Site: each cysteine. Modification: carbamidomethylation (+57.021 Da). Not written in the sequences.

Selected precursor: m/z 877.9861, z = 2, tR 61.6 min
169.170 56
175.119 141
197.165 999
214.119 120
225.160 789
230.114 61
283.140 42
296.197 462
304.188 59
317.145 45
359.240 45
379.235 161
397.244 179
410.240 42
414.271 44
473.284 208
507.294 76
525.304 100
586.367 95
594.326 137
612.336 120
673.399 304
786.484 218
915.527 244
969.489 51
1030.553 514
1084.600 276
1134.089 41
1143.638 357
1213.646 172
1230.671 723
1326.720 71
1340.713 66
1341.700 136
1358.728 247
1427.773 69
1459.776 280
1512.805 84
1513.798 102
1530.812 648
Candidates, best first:
1. (+26.02)-VVATQSLDELSINAIR	80%
Interpreted peaks: {"y1": 175.119, "y3": 359.240, "y4": 473.284, "y5": 586.367, "y6": 673.399, "y7": 786.484, "y8": 915.527, "y9": 1030.553, "y10": 1143.638, "y11": 1230.671, "y12": 1358.728, "y13": 1459.776, "y14": 1530.812, "b2": 225.160, "b3": 296.197, "b4": 397.244, "b5": 525.304, "b6": 612.336, "b9": 969.489, "y11-NH3": 1213.646, "y12-H2O": 1340.713, "y12-NH3": 1341.700, "y14-H2O": 1512.805, "y14-NH3": 1513.798, "b4-H2O": 379.235, "b5-H2O": 507.294, "b6-H2O": 594.326, "a2": 197.165, "TQ internal": 230.114, "TQS internal": 317.145}

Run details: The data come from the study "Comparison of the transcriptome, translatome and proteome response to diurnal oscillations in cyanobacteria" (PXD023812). The sample was prepared from Synechocystis sp. PCC 6803 substr. GT-I. The sample: strain: PCC 6803 substrain GT-I; material: cells; medium: BG-11; setting: turbidostat photobioreactor, artificial day-night light regime, 7% CO2. Protein digestion was performed with trypsin. Spectra from Q Exactive HF, fragmentation method HCD.